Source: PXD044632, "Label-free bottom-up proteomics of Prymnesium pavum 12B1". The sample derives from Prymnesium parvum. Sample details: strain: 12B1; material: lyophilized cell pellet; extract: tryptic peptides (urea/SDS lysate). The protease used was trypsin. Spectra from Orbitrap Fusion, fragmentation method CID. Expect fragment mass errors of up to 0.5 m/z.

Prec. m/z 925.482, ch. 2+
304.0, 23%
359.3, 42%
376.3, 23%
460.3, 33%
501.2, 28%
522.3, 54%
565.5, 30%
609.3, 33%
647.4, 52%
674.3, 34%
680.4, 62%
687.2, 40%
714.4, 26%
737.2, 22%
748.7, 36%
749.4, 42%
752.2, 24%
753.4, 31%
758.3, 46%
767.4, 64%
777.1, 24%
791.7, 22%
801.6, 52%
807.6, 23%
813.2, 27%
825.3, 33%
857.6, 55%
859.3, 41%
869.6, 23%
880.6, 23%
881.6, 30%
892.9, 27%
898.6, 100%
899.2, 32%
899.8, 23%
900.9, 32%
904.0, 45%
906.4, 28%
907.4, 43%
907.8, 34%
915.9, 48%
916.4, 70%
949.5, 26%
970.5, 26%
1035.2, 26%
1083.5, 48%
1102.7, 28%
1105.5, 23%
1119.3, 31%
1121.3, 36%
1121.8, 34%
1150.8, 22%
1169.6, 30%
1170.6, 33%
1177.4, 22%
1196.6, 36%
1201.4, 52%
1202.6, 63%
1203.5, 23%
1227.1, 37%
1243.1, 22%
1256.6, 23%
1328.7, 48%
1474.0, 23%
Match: ASGTLEAVQLISASYPSR
P(correct): 0.90
Competing matches: n/a
Modified residues: none; Elemental formula: C80H132N22O28; Calculated monoisotopic mass: 1848.9581 Da; Matched intensity: 26%; Cleavages seen: 8 of 17; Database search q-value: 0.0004; Species: Prymnesium parvum; Precursor neutral mass: 1848.949 Da; Order taken from the database: A1-V8, P16-R18
Assignments:
304.0, 23% <none>
359.3, 42% <y3>
376.3, 23% <none>
460.3, 33% <none>
501.2, 28% <none>
522.3, 54% <y4>
565.5, 30% <none>
609.3, 33% <y5>
647.4, 52% <none>
674.3, 34% <none>
680.4, 62% <y6>
687.2, 40% <none>
714.4, 26% <none>
737.2, 22% <none>
748.7, 36% <none>
749.4, 42% <none>
752.2, 24% <none>
753.4, 31% <none>
758.3, 46% <none>
767.4, 64% <y7>
777.1, 24% <none>
791.7, 22% <none>
801.6, 52% <none>
807.6, 23% <none>
813.2, 27% <none>
825.3, 33% <none>
857.6, 55% <b9>
859.3, 41% <none>
869.6, 23% <none>
880.6, 23% <y8>
881.6, 30% <none>
892.9, 27% <none>
898.6, 100% <none>
899.2, 32% <none>
899.8, 23% <none>
900.9, 32% <none>
904.0, 45% <none>
906.4, 28% <none>
907.4, 43% <none>
907.8, 34% <none>
915.9, 48% <none>
916.4, 70% <parent-18^2>
949.5, 26% <none>
970.5, 26% <b10>
1035.2, 26% <none>
1083.5, 48% <b11>
1102.7, 28% <none>
1105.5, 23% <none>
1119.3, 31% <none>
1121.3, 36% <none>
1121.8, 34% <y10>
1150.8, 22% <none>
1169.6, 30% <none>
1170.6, 33% <b12>
1177.4, 22% <none>
1196.6, 36% <none>
1201.4, 52% <none>
1202.6, 63% <none>
1203.5, 23% <none>
1227.1, 37% <none>
1243.1, 22% <none>
1256.6, 23% <none>
1328.7, 48% <b14>
1474.0, 23% <none>